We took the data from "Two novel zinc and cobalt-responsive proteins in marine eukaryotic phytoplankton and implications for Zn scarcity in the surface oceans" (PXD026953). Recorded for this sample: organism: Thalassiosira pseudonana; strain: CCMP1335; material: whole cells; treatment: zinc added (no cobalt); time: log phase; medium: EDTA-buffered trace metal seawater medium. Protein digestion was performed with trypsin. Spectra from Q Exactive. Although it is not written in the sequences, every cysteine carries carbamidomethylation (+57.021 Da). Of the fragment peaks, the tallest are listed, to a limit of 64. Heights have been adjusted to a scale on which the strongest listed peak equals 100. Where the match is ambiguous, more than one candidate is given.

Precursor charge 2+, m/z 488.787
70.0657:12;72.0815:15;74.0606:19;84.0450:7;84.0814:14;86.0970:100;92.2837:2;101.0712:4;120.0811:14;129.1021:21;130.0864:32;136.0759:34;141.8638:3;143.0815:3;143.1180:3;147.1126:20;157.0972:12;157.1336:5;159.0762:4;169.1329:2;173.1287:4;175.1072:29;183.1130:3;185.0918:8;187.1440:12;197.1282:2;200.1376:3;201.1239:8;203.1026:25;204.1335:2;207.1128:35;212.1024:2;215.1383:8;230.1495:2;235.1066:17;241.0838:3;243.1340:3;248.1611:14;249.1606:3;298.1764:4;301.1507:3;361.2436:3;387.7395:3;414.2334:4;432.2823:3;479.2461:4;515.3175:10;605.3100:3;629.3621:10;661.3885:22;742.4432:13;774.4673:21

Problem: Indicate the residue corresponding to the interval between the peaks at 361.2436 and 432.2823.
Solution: Spacing 71.0387 -> alanine (A), residue mass 71.0371.

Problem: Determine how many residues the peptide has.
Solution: 9 residues long.

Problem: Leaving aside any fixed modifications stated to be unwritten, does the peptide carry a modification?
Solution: No modifications to list.

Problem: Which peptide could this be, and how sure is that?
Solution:
1) TTLTQAITK: 99%

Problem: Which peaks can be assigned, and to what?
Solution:
74.06,a1+
84.05,immonium Q-NH3
84.08,immonium K-NH3
86.10,immonium L/I
101.07,immonium Q
129.10,y1-H2O+
130.09,y1-NH3+
147.11,y1+
175.11,a2+
185.09,b2-H2O+
187.14,internal TL-CO
197.13,internal TL-H2O
203.10,b2+
215.14,internal TL
230.15,y2-H2O+
248.16,y2+
298.18,b3-H2O+
301.15,internal TQA
361.24,y3+
387.74,y7++
414.23,internal LTQA
432.28,y4+
661.39,y6+
774.47,y7+

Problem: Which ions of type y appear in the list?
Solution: y1, y2, y3, y4, y6 and y7.

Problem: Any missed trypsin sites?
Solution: It has none.

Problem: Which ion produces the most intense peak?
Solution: What appears at m/z 86.0970 is immonium L/I, namely the immonium ion of leucine or isoleucine.

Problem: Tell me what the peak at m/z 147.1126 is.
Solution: m/z 147.1126 = y1+; the last residue (K), charge 1+.